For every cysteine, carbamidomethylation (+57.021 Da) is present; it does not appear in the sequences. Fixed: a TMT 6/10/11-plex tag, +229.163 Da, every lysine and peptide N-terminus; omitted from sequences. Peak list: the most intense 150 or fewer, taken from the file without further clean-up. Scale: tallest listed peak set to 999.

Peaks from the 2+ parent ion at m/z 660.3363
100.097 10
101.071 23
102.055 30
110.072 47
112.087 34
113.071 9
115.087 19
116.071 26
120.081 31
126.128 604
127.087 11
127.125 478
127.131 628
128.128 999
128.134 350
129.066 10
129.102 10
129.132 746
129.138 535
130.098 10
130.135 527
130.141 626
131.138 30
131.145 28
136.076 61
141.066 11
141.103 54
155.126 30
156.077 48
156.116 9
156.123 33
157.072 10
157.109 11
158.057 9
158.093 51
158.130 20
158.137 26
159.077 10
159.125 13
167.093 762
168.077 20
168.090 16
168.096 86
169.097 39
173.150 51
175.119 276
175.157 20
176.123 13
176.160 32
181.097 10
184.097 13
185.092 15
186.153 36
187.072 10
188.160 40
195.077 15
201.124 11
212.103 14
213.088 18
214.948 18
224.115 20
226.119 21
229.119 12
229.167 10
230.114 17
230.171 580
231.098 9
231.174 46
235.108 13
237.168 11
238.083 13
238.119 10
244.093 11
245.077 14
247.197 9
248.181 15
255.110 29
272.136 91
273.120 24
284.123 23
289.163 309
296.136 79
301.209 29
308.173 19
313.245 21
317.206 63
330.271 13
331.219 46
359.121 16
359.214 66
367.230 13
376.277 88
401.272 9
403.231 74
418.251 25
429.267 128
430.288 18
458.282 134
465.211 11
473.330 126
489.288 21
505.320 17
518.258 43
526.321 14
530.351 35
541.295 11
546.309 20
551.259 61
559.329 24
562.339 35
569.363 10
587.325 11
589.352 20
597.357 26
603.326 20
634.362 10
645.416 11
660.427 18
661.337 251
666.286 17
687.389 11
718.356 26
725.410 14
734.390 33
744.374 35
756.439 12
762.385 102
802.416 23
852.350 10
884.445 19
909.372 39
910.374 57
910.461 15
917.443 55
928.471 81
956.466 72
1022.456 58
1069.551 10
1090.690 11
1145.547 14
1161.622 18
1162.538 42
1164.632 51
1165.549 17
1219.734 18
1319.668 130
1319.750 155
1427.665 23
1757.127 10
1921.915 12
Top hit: EVTQDDLDR
Assignment confidence: confident, 98%
PTMs: only the fixed ones | Formula: C51[13C]4H91N14[15N]O22 | Theoretical neutral mass: 1318.6568 Da | Precursor mass error: +1.0 ppm | Backbone bonds with an ion: 7 of 8 | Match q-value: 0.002 | Protein match: Mediator of RNA polymerase II transcription subunit 26 (MED26, O95402) | Location: 546-554 | Observed mass: 1318.658 Da | Residues whose order the peaks leave open: L7-D8
Explained peaks: y1 (175.12); y3 (403.23); y4 (518.26); b1 (359.21); b2 (458.28); b3 (559.33); b4 (687.39); b5 (802.42); b6 (917.44); b8 (1145.55); y1-H2O (157.11); y1-NH3 (158.09); y2-H2O (272.14); y2-NH3 (273.12); a1 (331.22); a2 (430.29); p (1319.67); imm Q (101.07); imm E (102.06); imm R-NH3 (112.09); tag ion (230.17); tag reporter (126.13); tag reporter (127.13); tag reporter (127.13); tag reporter (128.13); tag reporter (128.13); tag reporter (129.13); tag reporter (129.14); tag reporter (130.14); tag reporter (130.14); tag reporter (131.14); tag reporter (131.15); y1 iso1 (176.12); tag ion iso1 (231.17)

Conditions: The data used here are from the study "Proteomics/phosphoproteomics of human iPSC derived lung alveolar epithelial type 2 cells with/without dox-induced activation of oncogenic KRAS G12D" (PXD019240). This sample is of Homo sapiens origin. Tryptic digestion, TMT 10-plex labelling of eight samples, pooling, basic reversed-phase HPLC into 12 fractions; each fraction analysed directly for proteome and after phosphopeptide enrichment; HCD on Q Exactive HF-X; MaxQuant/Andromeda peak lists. Experimental condition: strain: iPSC line with NKX2-1 GFP and SFTPC tdTomato reporters; material: iPSC-derived alveolar epithelial type 2 cells; genotype: doxycycline-inducible KRAS G12D in AAVS1; extract: whole proteome; tmt mix: doxycycline vs vehicle. Protease for the digest: trypsin. The measurements were made on Q Exactive HF-X. Where isotope peaks gave a fragment's charge, it was converted to its singly charged m/z.